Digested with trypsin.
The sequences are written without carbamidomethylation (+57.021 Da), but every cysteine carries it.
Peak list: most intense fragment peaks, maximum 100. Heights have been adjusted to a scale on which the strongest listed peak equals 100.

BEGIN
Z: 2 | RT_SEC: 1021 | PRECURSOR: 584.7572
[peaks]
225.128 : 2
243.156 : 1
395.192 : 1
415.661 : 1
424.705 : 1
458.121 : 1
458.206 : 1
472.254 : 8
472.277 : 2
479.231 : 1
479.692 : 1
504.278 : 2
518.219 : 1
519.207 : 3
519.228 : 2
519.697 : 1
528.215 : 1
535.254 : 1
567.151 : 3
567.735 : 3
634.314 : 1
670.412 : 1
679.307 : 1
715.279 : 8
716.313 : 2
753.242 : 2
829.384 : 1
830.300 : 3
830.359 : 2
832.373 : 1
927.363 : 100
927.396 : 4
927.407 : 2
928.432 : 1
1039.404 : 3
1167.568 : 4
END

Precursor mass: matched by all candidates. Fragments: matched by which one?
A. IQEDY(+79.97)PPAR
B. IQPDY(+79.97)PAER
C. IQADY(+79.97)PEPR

Answer B: IQPDY(+79.97)PAER. The b and y ions that match come to 2 for A, 6 for B and 2 for C.

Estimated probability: 0.99
Fragment ions: y7 (927.36), y4 (472.25), y5 (715.28), y6 (830.30), y8-H2O²⁺ (519.21), b2-NH3 (225.13), y6²⁺ (415.66), y8²⁺ (528.22), y8-NH3²⁺ (519.70)